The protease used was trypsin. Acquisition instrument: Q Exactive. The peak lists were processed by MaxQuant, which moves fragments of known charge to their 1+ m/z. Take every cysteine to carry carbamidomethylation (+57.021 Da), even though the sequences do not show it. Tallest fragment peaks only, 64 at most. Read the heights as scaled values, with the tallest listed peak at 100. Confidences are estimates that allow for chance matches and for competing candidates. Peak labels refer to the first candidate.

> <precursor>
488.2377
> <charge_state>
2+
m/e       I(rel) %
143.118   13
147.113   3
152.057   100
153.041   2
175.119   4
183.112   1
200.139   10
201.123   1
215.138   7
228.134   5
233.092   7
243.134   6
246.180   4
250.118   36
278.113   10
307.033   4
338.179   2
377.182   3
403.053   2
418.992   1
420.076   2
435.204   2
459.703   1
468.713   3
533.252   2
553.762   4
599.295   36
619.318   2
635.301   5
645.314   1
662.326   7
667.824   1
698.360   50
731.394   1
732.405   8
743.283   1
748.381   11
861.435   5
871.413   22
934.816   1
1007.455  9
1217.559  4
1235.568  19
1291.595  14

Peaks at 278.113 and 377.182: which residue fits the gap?
Gap of 99.069 observed, consistent with residue mass 99.068 for valine (V).

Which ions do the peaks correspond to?
- y(1), 175.119
- a(2), 250.118
- b(2), 278.113
- y(2), 338.179
- b(3), 377.182
- y(4), 599.295
- y(5), 698.360
- y(6), 861.435

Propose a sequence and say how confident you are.
NYVNFYR
Estimated confidence: 98%

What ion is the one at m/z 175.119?
The peak at m/z 175.119 is y(1): the last residue (R), charge 1+.

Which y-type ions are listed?
y1, y2, y4, y5 and y6.

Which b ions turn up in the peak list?
b2 and b3.